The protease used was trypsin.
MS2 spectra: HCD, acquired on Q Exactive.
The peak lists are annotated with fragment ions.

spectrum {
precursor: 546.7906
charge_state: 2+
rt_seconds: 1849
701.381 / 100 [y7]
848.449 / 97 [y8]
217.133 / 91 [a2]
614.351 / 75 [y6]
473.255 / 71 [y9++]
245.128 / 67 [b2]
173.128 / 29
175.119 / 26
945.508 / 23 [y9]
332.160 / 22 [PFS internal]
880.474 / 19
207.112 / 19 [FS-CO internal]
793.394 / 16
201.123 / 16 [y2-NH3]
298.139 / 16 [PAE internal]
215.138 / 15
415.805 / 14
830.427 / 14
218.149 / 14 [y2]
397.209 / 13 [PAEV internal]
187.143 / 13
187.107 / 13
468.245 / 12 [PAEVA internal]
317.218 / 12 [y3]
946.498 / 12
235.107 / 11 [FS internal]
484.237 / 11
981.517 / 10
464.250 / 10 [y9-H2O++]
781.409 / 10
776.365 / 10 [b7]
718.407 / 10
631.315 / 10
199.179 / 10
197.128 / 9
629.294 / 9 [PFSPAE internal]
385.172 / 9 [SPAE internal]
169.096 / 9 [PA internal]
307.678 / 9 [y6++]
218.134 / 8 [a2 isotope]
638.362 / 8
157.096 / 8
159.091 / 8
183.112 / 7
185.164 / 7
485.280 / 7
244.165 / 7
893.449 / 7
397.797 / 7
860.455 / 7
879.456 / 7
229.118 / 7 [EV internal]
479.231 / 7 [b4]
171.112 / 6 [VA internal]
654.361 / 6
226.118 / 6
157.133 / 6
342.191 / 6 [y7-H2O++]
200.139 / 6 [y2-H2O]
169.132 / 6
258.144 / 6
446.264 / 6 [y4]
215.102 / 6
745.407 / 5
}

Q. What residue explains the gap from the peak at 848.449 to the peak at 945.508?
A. The distance between the peaks is 97.059, which fits the residue mass of proline (P), 97.053.

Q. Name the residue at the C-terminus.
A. Residue: lysine (K).

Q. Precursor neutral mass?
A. 1091.567 Da, the result of (m/z minus 1.00728) times 2.

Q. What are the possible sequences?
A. {"FPFSPAEVAK": "99%"}

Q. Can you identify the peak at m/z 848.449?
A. The ion y8 accounts for m/z 848.449: the last 8 residues (FSPAEVAK), charge 1+.

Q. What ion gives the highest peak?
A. The m/z 701.381 peak is y7, meaning the last 7 residues (SPAEVAK), charge 1+.

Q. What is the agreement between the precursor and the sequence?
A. Since the calculated m/z is 546.7898, the error works out to +1.4 ppm.